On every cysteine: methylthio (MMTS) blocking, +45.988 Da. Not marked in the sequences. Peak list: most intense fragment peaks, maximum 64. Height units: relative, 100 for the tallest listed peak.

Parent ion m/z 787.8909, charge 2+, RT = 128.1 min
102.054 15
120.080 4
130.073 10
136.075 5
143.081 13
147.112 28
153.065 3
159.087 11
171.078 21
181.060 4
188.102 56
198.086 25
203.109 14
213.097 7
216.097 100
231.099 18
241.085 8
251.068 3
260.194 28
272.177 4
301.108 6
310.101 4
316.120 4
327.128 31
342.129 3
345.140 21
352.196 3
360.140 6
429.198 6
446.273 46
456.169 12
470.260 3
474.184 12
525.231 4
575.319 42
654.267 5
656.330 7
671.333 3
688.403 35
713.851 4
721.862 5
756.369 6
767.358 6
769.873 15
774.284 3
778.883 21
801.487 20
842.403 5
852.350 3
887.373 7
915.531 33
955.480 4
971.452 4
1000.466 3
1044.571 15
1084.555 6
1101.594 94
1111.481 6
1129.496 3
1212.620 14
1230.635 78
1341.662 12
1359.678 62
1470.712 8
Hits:
  NTEEGENLLEWIK: firm, 99%
Formula: C69H107N17O25; Theoretical neutral mass: 1573.7624 Da; Mass error: +3.1 ppm; Bonds covered: 11 of 12; Protein: Calponin-homology (CH) domain-containing protein (HPBE_LOCUS354, A0A183F2J2); Precursor neutral mass: 1573.767 Da; Residues whose order the peaks leave open: N1-T2
Labelled peaks: 102.054: E immonium; 147.112: y1+; 188.102: a2+; 198.086: b2-H2O+; 216.097: b2+; 231.099: internal TE; 260.194: y2+; 327.128: b3-H2O+; 342.129: internal TEE-H2O; 345.140: b3+; 360.140: internal TEE; 446.273: y3+; 456.169: b4-H2O+; 470.260: internal ENLL; 474.184: b4+; 575.319: y4+; 671.333: y11-H2O++; 688.403: y5+; 721.862: y12-H2O++; 774.284: b7+; 778.883: prec-H2O++; 801.487: y6+; 887.373: b8+; 915.531: y7+; 1000.466: b9+; 1044.571: y8+; 1084.555: y9-NH3+; 1101.594: y9+; 1111.481: b10-H2O+; 1129.496: b10+; 1212.620: y10-H2O+; 1230.635: y10+; 1341.662: y11-H2O+; 1359.678: y11+

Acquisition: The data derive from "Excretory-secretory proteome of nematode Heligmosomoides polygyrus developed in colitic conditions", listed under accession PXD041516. Species sampled: Heligmosomoides polygyrus bakeri. Recorded for this sample: material: excretory-secretory products; time: L4 stage (6 days post infection). Enzyme: trypsin. Data acquired on LTQ Orbitrap Elite.